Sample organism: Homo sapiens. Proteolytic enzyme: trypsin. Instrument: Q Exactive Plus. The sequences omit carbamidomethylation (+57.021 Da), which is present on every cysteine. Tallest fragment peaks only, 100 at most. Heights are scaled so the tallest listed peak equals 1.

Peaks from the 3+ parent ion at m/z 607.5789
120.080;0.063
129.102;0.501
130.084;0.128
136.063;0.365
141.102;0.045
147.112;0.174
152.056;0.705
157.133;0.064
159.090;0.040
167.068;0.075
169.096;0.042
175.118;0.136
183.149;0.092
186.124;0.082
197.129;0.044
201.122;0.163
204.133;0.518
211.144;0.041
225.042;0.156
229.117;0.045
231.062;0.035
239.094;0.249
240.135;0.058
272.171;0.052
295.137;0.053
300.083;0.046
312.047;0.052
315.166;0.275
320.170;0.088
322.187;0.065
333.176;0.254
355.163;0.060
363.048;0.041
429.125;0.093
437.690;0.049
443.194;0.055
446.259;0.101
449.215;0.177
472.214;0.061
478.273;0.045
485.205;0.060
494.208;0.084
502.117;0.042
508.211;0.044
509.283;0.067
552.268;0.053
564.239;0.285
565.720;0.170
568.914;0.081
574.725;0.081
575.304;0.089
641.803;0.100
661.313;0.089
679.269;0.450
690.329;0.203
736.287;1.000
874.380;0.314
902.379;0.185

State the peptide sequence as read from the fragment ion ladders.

Precursor m/z 607.5789 at 3+ works out to 1819.715 Da neutral mass.

y ions in order from the C-terminus, measured from water plus a proton (19.018):
y1 147.112: +128.094 = K
y2 204.133: +57.021 = G
y3 333.176: +129.043 = E
y4 446.259: +113.083 = L/I
y5 575.304: +129.045 = E
y6 690.329: +115.025 = D
MH+ exceeds the last y ion by 1130.39, corresponding to unidentified residues

b series from the N-terminal end, starting value H+ (1.007):
b2 320.170: +319.163 = possibly R + Y (order not shown)
b3 449.215: +129.045 = E
b4 564.239: +115.024 = D
b5 679.269: +115.030 = D
b6 736.287: +57.018 = G

Between the cleavages of b 736.287 and y 690.329, by the precursor mass: 395.11 = unidentified residues

What the steps support is <gap 319.163>EDDG<gap 395.11>DELEGK; they leave the rest open. Mass does not tell L from I, so L stands for either.

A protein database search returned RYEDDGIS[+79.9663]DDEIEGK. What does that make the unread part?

Gap 319.163 -> RY (319.164)
Gap 395.11 -> IS[+79.9663]D (395.109)
Calculated mass 1819.715 Da; observed 1819.715 Da.

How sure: very high
Interpreted peaks:
| m/z | ion |
|---|---|
| 129.102 | y1-H2O |
| 130.084 | y1-NH3 |
| 147.112 | y1 |
| 186.124 | y2-H2O |
| 204.133 | y2 |
| 231.062 | int DD |
| 315.166 | y3-H2O |
| 320.170 | b2 |
| 333.176 | y3 |
| 437.690 | y8-H3PO4++ |
| 446.259 | y4 |
| 449.215 | b3 |
| 564.239 | b4 |
| 574.725 | b10-H3PO4++ |
| 575.304 | y5 |
| 679.269 | b5 |
| 690.329 | y6 |
| 736.287 | b6 |
| 874.380 | y8-H3PO4 |